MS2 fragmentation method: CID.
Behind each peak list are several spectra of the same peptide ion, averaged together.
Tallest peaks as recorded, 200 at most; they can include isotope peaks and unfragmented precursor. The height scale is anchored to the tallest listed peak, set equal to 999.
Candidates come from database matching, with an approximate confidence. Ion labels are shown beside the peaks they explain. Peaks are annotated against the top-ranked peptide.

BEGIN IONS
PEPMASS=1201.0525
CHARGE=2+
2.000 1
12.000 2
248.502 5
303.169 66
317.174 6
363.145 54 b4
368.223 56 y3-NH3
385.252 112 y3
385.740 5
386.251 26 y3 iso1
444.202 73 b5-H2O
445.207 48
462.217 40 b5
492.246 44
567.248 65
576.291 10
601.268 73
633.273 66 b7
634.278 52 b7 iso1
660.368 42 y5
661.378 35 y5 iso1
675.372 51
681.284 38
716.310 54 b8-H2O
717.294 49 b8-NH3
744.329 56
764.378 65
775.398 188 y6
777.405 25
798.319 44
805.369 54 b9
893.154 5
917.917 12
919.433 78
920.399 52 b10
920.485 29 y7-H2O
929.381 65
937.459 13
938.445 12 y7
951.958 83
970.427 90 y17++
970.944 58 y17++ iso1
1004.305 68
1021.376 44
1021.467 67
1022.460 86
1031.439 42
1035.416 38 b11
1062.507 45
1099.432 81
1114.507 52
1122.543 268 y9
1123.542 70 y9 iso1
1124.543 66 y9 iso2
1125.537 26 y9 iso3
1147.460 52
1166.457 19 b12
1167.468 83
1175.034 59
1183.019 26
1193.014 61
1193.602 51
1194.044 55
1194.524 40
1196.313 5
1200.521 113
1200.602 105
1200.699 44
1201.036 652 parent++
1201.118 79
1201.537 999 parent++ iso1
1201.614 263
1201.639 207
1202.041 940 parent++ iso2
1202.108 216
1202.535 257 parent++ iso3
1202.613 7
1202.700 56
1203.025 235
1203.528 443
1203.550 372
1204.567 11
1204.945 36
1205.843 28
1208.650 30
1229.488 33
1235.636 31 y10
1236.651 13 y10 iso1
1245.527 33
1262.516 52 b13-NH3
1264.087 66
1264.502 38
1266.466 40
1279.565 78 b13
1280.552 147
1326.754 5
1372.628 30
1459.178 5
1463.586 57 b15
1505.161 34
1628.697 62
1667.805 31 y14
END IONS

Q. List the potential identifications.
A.
  SSTSVNGTADDMLPSYDFQPIR - 0.99

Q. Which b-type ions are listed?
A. b4, b5, b7, b9, b10, b11, b12, b13 and b15.

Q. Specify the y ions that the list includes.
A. y3, y5, y6, y7, y9, y10, y14 and y17.